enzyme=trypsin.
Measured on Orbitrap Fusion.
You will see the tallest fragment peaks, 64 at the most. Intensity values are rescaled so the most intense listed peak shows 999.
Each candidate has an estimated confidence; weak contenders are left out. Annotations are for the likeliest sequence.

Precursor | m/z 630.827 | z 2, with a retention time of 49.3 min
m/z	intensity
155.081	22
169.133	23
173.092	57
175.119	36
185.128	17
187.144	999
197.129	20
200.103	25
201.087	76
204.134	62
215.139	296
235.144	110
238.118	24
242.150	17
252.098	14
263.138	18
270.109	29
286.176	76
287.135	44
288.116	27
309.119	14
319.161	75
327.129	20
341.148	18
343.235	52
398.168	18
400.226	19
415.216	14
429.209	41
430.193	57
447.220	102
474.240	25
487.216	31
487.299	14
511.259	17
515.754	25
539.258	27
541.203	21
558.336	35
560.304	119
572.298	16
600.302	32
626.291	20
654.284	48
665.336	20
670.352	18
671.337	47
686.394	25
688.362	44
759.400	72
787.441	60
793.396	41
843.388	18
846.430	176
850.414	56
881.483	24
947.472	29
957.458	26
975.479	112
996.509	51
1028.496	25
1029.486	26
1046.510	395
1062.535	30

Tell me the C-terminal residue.
Lysine, written K.

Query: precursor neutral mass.
Applying (m/z − 1.00728) × 2 yields 1259.639 Da.

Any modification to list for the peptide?
No reportable modification.

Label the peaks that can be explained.
185.128 is int(IA); 187.144 is a2+; 197.129 is b2-H2O+; 200.103 is int(AQ); 204.134 is y2+; 215.139 is b2+; 242.150 is int(QL); 286.176 is b3+; 287.135 is int(SAQ); 319.161 is y3+; 415.216 is b4+; 429.209 is y4-H2O+; 430.193 is y4-NH3+; 447.220 is y4+; 560.304 is y5+; 670.352 is y6-H2O+; 671.337 is y6-NH3+; 688.362 is y6+; 759.400 is y7+; 846.430 is y8+; 957.458 is y9-H2O+; 975.479 is y9+; 1028.496 is y10-H2O+; 1029.486 is y10-NH3+; 1046.510 is y10+

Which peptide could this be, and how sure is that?
TIAESAQLQDGK
P(correct): 99%
Likely co-fragmented peptide: EASGMTQAQLAR, 2+, precursor 631.81. Ions: 175.119 is y1+; 201.087 is b2+; 288.116 is b3+; 487.299 is y4+; 558.336 is y5+; 686.394 is y6+; 787.441 is y7+; 1062.535 is y10+